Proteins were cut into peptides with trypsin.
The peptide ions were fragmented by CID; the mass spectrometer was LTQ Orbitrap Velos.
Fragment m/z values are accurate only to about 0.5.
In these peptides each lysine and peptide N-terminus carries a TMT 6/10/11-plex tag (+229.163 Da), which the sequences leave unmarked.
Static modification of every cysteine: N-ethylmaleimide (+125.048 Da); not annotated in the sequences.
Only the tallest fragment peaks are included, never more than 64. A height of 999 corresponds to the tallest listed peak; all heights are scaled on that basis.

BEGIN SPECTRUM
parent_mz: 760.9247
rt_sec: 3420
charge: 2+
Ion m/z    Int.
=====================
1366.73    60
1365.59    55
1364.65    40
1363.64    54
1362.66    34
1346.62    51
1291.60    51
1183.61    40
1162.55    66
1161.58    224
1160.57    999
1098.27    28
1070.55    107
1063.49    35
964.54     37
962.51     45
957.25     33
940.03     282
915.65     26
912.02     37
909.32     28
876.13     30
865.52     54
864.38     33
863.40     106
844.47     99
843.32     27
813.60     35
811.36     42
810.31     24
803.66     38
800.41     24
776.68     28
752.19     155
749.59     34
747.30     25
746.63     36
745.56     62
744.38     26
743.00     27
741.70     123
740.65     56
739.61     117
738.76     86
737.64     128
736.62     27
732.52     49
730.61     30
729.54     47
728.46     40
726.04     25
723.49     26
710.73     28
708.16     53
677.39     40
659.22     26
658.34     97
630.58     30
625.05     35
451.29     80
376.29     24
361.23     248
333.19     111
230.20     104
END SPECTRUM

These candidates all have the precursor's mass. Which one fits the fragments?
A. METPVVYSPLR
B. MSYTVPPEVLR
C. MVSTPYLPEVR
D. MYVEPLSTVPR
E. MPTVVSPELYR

E

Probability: 0.99
Peak annotations: y10 1160.57, b1 361.23, y10 isotope 1161.58, p-H2O²⁺ 752.19, a1 333.19, b8 1070.55, y7 863.40, b6 844.47, b4 658.34, y3 451.29, b10 1346.62, y8 962.51, b9 1183.61, y5 677.39, y9 1063.49, y7 isotope 864.38, b4 isotope 659.22, y6-NH3 747.30